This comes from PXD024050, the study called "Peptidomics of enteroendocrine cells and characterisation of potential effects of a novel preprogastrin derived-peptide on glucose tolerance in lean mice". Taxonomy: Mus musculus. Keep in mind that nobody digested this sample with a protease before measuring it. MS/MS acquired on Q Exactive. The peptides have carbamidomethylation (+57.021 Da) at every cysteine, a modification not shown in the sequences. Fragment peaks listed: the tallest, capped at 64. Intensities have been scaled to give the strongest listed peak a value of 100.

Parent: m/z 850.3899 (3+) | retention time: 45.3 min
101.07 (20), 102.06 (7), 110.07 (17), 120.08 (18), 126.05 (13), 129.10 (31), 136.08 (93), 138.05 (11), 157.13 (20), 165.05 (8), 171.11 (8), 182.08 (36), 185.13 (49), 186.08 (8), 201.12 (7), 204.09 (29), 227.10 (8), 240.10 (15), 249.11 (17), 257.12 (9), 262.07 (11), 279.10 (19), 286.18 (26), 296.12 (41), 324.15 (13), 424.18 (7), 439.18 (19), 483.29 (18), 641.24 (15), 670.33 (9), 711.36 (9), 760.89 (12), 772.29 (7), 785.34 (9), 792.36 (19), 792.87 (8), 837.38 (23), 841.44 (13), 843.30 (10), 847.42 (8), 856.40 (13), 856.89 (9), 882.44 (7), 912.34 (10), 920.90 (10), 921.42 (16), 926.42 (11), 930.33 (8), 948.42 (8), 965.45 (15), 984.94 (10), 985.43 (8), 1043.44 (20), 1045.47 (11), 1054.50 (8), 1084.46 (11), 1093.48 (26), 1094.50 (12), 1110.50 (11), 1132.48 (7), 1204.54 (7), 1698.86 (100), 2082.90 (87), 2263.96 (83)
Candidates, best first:
* IATPPEDSDMASLQQQRQEQNY, probability 90%
Modifications: none; Molecular formula: C105H165N31O41S; Backbone bonds with an ion: 9 of 21; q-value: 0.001; Taxon: Mus musculus; Stretches of unproven order: I1-A2, P4-D9, M10-Q14, R17-E19
Ions assigned:
ion	m/z
y1	182.08
y2	296.12
y3	424.18
y6	837.38
y7	965.45
y8	1093.48
y19	2263.96
y19^2	1132.48
b2	185.13
b3	286.18
b9	926.42
y2-NH3	279.10
y7-NH3	948.42
y9-NH3	1204.54
b11-H2O	1110.50
b19-H2O^2	1054.50
a2	157.13
PPE internal	324.15
PPED internal	439.18
PPEDSD internal	641.24
immonium Q	101.07
immonium E	102.06
immonium Y	136.08